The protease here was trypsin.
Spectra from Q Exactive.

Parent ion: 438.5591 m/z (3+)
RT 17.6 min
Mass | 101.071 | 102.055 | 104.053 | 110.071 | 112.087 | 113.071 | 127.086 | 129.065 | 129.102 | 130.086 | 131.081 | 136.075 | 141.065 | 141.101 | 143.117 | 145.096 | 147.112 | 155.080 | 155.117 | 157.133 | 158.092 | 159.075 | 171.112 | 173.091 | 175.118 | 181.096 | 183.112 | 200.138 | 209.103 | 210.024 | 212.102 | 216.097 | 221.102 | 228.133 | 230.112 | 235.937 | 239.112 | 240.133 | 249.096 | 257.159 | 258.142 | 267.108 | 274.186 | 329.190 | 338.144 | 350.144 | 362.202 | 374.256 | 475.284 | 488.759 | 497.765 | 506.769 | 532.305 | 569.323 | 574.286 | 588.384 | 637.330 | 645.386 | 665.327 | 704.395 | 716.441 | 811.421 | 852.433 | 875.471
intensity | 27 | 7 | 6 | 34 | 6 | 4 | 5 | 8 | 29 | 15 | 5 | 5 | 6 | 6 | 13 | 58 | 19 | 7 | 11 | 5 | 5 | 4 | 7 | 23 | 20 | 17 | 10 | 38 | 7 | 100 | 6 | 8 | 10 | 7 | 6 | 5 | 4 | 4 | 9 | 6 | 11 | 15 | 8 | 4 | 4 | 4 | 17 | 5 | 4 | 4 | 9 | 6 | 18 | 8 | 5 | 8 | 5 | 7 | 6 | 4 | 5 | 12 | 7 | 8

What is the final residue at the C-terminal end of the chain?
That is lysine (K).

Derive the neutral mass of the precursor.
1312.655 Da, found by subtracting 1.00728 from the m/z and multiplying the difference by 3.

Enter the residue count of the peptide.
The peptide has 12 residues.

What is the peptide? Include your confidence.
TAEHTELGLSQK
Confidence: confident

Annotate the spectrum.
101.071 Q immonium, 102.055 E immonium, 110.071 H immonium, 129.102 y1-H2O, 130.086 y1-NH3, 145.096 a2, 147.112 y1, 155.080 b2-H2O, 173.091 b2, 257.159 y2-H2O, 258.142 y2-NH3, 338.144 int AEH, 362.202 y3, 475.284 y4, 497.765 y9-H2O^2, 506.769 y9^2, 532.305 y5, 645.386 y6, 875.471 y8

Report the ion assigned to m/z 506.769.
Assignment for m/z 506.769: y9^2, i.e. the last 9 residues (HTELGLSQK), charge 2+.

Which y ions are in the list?
y1, y3, y4, y5, y6, y8 and y9.

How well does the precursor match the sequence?
m/z (calc) = 438.5614; error = -5.2 ppm.